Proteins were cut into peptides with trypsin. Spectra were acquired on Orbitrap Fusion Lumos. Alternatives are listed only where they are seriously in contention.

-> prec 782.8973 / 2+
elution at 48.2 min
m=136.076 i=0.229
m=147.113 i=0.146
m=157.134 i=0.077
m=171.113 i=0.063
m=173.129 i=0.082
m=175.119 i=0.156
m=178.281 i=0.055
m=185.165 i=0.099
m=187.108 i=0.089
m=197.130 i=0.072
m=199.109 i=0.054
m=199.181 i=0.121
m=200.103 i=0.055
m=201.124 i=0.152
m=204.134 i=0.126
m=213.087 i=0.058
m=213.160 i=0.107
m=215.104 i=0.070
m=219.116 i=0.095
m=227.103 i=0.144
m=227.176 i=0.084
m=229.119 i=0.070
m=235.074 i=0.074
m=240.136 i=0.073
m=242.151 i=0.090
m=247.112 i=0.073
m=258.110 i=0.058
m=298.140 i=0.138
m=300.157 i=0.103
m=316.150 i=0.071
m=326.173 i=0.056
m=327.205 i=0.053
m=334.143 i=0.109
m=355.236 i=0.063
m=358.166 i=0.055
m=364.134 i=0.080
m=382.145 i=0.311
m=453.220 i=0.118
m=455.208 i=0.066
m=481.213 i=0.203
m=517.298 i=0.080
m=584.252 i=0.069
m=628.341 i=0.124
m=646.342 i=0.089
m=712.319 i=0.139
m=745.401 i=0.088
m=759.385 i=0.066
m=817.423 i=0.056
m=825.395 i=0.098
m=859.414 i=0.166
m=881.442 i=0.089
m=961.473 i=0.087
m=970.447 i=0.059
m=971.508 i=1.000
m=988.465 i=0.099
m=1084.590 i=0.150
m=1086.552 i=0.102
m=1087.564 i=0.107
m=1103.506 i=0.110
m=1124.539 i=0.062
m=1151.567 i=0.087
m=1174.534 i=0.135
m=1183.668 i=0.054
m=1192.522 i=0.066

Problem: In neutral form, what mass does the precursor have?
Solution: That works out to 1563.780 Da: (m/z − 1.00728) × 2.

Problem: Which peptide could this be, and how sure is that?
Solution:
1) FSM[+15.9949]VIPEVEEQLK | highly likely, 90%

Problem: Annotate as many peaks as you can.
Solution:
y1	147.113
int. PEV	326.173
int. SM[+15.9949]V	334.143
b3-H2O	364.134
b3	382.145
a4	453.220
b4	481.213
y4	517.298
y5-H2O	628.341
y5	646.342
int. PEVEEQ	712.319
y6	745.401
y8	971.508
y9	1084.590
y10	1183.668